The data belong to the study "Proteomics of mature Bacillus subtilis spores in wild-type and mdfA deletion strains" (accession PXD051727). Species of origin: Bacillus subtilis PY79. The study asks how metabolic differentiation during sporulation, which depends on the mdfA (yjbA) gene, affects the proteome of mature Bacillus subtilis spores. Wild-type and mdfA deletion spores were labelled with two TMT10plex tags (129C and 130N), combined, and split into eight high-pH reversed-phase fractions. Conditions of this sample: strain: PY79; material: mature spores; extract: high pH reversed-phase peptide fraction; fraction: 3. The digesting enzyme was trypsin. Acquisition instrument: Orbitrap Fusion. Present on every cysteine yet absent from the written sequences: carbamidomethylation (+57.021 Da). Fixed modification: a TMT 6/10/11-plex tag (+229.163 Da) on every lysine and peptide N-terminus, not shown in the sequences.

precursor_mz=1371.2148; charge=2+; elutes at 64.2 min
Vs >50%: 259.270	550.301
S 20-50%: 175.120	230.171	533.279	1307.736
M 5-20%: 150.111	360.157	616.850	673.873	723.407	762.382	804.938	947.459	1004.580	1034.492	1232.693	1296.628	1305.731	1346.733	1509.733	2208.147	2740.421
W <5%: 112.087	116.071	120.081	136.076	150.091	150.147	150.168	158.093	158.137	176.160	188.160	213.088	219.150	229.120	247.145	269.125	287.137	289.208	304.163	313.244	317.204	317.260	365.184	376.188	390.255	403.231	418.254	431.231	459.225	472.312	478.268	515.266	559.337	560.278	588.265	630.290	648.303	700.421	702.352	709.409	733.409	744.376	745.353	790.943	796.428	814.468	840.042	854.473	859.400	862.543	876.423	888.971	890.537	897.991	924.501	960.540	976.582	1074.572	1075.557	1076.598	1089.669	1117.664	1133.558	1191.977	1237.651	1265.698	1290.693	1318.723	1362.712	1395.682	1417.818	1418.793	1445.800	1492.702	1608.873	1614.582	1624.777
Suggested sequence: STDKNIDNVYVSANPDFVER, 0.99
Chemical formula: C114[13C]8H191N29[15N]2O40; Monoisotopic mass: 2740.4074 Da; Error: +2.8 ppm; Share of listed intensity explained: 55%; Cleavages seen: 18 of 19; Taxon: Bacillus subtilis; Measured neutral mass: 2740.415 Da; Residues whose order the peaks leave open: P15-D16
Assigned peaks: 112.087: R-NH3 immonium; 120.081: F immonium; 136.076: Y immonium; 158.093: y1-NH3+; 175.120: y1+; 213.088: internal PD; 219.150: internal FV-CO; 229.120: internal ID; 230.171: cleaved tag; 247.145: internal FV; 287.137: y2-NH3+; 289.208: a1+; 304.163: y2+; 317.204: b1+; 360.157: internal PDF; 376.188: internal FVE; 390.255: a2+; 403.231: y3+; 418.254: b2+; 459.225: internal PDFV; 472.312: internal KN; 515.266: b3-H2O+; 533.279: b3+; 550.301: y4+; 588.265: internal PDFVE; 648.303: y5-NH3+; 700.421: internal DKNI; 744.376: y6-H2O+; 745.353: y6-NH3+; 762.382: y6+; 796.428: b10-NH3++; 804.938: b10++; 854.473: b11++; 859.400: y7-NH3+; 862.543: a4+; 876.423: y7+; 890.537: b4+; 897.991: b12++; 924.501: b13-H2O++; 947.459: y8+; 976.582: a5+; 1004.580: b5+; 1034.492: y9+; 1089.669: a6+; 1117.664: b6+; 1133.558: y10+; 1232.693: b7+; 1296.628: y11+; 1346.733: b8+; 1362.712: parent-NH3++; 1395.682: y12+; 1417.818: a9+; 1445.800: b9+; 1492.702: y13-NH3+; 1509.733: y13+; 1608.873: b10+; 1624.777: y14+